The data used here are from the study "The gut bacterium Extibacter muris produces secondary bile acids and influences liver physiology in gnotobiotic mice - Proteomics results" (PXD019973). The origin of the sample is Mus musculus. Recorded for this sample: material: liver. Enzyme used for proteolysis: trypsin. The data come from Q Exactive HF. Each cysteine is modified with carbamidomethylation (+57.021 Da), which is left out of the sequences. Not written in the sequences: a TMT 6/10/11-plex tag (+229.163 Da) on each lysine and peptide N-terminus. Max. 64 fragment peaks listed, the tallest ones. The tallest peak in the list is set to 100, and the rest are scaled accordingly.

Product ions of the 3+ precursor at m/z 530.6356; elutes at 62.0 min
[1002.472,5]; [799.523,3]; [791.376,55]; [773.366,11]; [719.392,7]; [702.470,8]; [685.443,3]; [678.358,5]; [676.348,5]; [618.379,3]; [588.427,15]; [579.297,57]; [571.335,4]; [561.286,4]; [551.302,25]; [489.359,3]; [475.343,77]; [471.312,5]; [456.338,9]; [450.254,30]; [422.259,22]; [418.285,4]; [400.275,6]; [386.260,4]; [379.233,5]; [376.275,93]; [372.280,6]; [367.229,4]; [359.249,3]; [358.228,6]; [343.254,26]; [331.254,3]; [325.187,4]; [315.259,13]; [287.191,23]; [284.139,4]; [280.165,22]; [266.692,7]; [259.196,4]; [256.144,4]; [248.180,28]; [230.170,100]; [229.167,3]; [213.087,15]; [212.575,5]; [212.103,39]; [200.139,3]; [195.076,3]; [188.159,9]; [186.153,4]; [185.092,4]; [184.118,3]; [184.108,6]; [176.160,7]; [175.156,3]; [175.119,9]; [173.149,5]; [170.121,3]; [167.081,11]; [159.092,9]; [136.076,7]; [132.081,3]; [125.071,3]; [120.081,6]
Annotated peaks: y1 +K 376.275, y2 +V 475.343, y3 +I 588.427, y4 +N 702.470, y5 +P 799.523, b1 +G 287.191, b2 +Y 450.254, b3 +E 579.297, b4 +P 676.348, b5 +D 791.376, b7 +PN 1002.472, y1-17 359.249, y4-17 685.443, b3-18 561.286, b5-18 773.366, a1 259.196, a2 422.259, a3 551.302, int(PN-28) 184.108, int(PD-28) 185.092, int(PN) 212.103, int(PD) 213.087, int(PNI) 325.187, imm(Y) 136.076, tag ion 230.170
Peptide candidates:
- GYEPDPNIVK	99%
Chemical formula: C67[13C]8H118N14[15N]2O21 | Monoisotopic mass: 1588.8867 Da | Matched intensity: 70% | Protein match: Ornithine transcarbamylase, mitochondrial (Otc, P11725) | Species: Mus musculus | Precursor neutral mass: 1588.885 Da | Stretches of unproven order: none